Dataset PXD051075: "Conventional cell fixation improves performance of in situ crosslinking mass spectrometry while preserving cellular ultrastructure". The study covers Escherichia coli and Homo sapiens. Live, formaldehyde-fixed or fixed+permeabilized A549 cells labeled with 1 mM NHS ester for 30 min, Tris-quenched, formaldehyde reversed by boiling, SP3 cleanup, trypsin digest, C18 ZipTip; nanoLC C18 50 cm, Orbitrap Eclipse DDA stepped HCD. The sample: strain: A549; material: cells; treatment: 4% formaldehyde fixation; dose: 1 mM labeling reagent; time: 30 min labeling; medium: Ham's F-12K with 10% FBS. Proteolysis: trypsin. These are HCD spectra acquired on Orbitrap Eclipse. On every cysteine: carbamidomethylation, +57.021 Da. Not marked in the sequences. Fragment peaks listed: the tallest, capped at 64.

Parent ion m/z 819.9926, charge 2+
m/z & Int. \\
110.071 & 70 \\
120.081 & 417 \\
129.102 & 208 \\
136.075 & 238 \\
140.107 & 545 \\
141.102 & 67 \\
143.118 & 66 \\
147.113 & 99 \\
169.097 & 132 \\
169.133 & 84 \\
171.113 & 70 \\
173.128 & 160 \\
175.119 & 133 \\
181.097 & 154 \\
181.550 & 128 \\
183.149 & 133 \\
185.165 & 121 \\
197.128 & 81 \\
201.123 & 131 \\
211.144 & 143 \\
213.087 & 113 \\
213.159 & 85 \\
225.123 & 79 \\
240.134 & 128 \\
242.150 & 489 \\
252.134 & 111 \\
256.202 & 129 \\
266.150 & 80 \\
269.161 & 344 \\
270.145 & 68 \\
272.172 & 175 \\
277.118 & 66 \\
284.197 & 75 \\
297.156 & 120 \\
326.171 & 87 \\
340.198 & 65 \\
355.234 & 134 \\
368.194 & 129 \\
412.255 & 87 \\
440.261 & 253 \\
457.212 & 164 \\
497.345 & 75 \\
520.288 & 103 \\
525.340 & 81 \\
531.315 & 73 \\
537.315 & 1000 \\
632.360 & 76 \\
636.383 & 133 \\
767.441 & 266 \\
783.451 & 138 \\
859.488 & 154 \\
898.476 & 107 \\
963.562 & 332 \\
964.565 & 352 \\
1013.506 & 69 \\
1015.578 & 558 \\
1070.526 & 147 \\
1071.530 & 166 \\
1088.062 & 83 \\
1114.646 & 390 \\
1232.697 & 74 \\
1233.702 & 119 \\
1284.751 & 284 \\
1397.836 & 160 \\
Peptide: GK[+56.0262]LGLVGVNLTLDGVK
Estimated probability: 90%
Calculated monoisotopic mass: 1637.9716 Da
Bond coverage: 9 of 15
Source protein: ATP-citrate synthase (ACLY, P53396)
Observed mass: 1637.971 Da
Residues whose order the peaks leave open: G1-K2, G7-V8, N9-L10, L12-V15
Fragment matches: 129.10 y1-H2O | 147.11 y1 | 225.12 b2-NH3 | 242.15 b2 | 284.20 LGL internal | 355.23 b3 | 412.26 b4 | 497.35 a5 | 525.34 b5 | 531.32 y5 | 632.36 y6 | 859.49 y8 | 1015.58 y10 | 1114.65 y11 | 1284.75 y13 | 1397.84 y14